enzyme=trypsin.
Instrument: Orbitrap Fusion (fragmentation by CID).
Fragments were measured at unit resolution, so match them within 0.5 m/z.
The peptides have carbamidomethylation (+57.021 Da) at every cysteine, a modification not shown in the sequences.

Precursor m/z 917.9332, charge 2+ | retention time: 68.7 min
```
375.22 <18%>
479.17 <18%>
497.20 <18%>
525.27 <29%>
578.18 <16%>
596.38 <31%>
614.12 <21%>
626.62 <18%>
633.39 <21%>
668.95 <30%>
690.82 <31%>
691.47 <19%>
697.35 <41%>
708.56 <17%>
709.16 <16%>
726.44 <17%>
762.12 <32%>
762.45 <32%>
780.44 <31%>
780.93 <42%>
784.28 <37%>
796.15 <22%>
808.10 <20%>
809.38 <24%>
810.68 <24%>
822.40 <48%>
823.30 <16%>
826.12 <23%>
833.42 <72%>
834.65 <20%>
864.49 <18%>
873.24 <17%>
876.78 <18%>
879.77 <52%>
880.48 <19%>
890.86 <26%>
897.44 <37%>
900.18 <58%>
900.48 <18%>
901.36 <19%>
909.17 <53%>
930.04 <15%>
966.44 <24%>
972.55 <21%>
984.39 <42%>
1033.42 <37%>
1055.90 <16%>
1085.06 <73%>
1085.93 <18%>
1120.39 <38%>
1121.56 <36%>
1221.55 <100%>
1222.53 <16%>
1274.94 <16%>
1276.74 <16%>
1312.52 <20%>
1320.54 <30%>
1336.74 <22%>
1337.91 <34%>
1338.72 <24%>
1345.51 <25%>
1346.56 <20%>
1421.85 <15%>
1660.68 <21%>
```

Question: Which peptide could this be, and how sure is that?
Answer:
1. EAAAATVTSLSAEEEEAR 0.99

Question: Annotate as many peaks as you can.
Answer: y11 (1221.55), y7 (833.42), p-H2O^2+ (909.17), b11-H2O (984.39), b8-H2O (697.35), y10 (1120.39), b9-H2O (784.28), y9 (1033.42), b10-H2O (897.44), y6 (762.12), b7-H2O (596.38), y12 (1320.54), y5 (633.39), b17 (1660.68), b7 (614.12), b6-H2O (497.20), y3 (375.22), y11 M+1 (1222.53), y13 (1421.85)

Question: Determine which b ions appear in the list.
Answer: b7 and b17.

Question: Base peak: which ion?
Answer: The ion observed at m/z 1221.55 is y11. It represents the last 11 residues (TSLSAEEEEAR), charge 1+.